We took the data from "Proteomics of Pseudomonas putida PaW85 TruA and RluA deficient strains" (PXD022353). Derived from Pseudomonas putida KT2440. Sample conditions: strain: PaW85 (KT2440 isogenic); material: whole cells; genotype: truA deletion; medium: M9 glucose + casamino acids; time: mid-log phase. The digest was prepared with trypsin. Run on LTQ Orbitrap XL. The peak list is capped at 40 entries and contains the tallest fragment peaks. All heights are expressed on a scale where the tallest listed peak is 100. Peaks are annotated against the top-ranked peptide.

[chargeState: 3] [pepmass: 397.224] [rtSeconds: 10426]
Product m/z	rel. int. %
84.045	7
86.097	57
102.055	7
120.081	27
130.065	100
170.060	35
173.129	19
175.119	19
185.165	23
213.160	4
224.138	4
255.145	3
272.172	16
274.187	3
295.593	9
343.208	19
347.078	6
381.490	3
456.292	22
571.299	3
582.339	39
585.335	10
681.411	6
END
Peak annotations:
175.119: y1
272.172: y2
343.208: y3
456.292: y4
585.335: y5
255.145: y2-NH3
173.129: a2
84.045: imm E-H2O
86.097: imm L/I
102.055: imm E
120.081: imm F
Call: SLFSAVELAPR
Assignment confidence: secure
PTMs: none
Elemental formula: C54H88N14O16
Share of listed intensity explained: 47%
Bonds covered: 5 of 10
Source protein: Aminotransferase (tyrB, Q88LG1)
Location: 2-12
Neutral mass: 1188.650 Da
Order not fixed by the main ion series: S1-V6